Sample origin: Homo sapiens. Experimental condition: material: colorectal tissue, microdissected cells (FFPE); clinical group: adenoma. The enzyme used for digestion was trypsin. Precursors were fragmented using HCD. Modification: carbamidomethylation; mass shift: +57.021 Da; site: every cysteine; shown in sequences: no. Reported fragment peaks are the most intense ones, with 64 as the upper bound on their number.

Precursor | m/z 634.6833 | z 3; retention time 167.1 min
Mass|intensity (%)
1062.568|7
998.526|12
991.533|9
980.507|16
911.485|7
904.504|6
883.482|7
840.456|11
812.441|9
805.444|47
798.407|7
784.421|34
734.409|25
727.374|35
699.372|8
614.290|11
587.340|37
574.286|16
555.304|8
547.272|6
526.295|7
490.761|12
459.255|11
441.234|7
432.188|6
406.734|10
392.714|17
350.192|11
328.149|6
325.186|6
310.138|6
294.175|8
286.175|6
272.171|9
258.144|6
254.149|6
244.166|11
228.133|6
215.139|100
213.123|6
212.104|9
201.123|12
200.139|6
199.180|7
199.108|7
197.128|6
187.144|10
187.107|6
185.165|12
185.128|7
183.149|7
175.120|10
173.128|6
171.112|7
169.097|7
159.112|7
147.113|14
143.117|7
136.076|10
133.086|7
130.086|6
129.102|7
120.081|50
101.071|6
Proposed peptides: {"VDRENILASVAFPTEIK": 0.99}
Monoisotopic mass: 1901.0258 Da
Error: +1.2 ppm
Matched intensity: 42%
From protein: UPF0415 protein C7orf25 (C7orf25, Q9BPX7)
Protein positions: 225-241
Neutral mass: 1901.028 Da
Order not shown by the fragments: V1-N5, P13-I16
Fragment matches: 147.113 is y1; 587.340 is y5; 294.175 is y5^2; 734.409 is y6; 805.444 is y7; 904.504 is y8; 614.290 is b5; 727.374 is b6; 840.456 is b7; 911.485 is b8; 998.526 is b9; 129.102 is y1-H2O; 130.086 is y1-NH3; 980.507 is b9-H2O; 490.761 is b9-H2O^2; 187.107 is a2; 258.144 is int ASV; 310.138 is int PTE-H2O; 328.149 is int PTE; 441.234 is int PTEI; 120.081 is imm. F